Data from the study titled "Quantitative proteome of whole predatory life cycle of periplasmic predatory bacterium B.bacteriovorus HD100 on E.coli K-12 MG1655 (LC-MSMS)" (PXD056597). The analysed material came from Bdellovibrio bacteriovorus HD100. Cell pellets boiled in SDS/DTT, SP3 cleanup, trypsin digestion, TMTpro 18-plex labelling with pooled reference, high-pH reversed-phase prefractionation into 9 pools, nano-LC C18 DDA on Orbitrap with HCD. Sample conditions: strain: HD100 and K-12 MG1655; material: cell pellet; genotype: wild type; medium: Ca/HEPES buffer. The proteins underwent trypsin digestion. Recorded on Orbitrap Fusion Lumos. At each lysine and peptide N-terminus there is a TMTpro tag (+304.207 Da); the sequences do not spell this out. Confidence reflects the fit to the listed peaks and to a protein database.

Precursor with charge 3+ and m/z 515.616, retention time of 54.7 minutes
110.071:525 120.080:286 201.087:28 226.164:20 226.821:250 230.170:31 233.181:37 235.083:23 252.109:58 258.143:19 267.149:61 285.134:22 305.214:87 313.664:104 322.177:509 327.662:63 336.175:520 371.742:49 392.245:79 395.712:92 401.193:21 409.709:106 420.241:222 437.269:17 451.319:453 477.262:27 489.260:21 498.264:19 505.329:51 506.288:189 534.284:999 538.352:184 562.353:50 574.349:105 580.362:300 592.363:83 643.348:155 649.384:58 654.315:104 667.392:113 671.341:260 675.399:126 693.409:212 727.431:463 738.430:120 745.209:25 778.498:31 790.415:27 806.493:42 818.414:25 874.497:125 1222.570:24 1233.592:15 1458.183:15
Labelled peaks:
451.319,y1+ +K
226.164,y1++
580.362,y2+ +E
727.431,y3+ +F
874.497,y4+ +F
420.241,b1+ +D
534.284,b2+ +N
671.341,b3+ +H
336.175,b3++
818.414,b4+ +F
409.709,b4++
562.353,y2-H2O+
654.315,b3-NH3+
327.662,b3-NH3++
401.193,b4-NH3++
392.245,a1+
643.348,a3+
790.415,a4+
252.109,internal-NH
285.134,internal-HF
110.071,immonium H
120.080,immonium F
305.214,intact tag
Proposed peptide: DNHFFEK (confidence 99%)
Modified residues: only the fixed ones
Elemental formula: C59[13C]14H107N13[15N]4O19
Calculated mass: 1543.8280 Da
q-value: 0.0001
Protein's organism: Bdellovibrio bacteriovorus
Residues whose order the peaks leave open: none